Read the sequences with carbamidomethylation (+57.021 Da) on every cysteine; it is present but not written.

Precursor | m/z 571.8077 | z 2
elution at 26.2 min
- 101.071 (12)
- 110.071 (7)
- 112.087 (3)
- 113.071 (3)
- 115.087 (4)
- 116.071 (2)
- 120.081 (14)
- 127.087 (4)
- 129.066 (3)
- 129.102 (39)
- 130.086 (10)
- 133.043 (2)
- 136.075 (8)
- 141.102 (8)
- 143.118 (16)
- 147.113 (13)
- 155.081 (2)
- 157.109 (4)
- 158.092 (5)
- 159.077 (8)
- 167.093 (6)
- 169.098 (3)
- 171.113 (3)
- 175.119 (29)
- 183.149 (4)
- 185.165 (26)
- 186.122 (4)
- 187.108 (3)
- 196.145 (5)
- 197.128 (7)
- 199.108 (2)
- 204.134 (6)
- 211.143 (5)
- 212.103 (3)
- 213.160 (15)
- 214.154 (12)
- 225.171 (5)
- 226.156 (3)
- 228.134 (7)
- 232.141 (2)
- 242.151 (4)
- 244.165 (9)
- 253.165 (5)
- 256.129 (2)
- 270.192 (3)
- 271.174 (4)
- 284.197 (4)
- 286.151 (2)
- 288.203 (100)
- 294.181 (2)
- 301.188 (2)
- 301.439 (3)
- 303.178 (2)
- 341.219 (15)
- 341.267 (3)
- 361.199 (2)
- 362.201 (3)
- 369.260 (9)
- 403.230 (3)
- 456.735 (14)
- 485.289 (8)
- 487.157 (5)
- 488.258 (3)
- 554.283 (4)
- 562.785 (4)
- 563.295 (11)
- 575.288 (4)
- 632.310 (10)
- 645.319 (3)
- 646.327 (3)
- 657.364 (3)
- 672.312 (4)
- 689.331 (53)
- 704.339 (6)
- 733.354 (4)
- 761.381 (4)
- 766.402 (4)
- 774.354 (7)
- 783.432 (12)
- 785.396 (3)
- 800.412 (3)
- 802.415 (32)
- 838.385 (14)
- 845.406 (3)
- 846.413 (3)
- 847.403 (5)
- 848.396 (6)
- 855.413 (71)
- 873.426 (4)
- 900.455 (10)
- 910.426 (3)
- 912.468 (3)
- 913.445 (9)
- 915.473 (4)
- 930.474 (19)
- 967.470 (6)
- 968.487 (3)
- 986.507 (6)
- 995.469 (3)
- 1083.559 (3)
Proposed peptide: RLVPNCDIR
Confidence: high
Elemental formula: C47H83N17O14S | Calculated mass: 1141.6026 Da | Mass error: -1.5 ppm | From protein: Hexokinase-2 (HK2, A2PYL6) | Protein positions: 433-441
Peak labels: [(112.087, "imm R-17"), (133.043, "imm C(cam)"), (157.109, "y1-18"), (158.092, "y1-17"), (175.119, "y1"), (253.165, "b2-17"), (270.192, "b2"), (271.174, "y2-17"), (288.203, "y2"), (341.267, "a3"), (369.260, "b3"), (403.230, "y3"), (487.157, "int(PNCD)"), (563.295, "precursor-17^2+"), (774.354, "y6"), (838.385, "b7-17"), (855.413, "b7"), (873.426, "y7"), (986.507, "y8")]

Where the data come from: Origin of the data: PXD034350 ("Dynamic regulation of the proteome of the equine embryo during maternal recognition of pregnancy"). Origin (species): Equus caballus. The sample: material: embryo (conceptus). enzyme=trypsin. Setup: Q Exactive HF, HCD.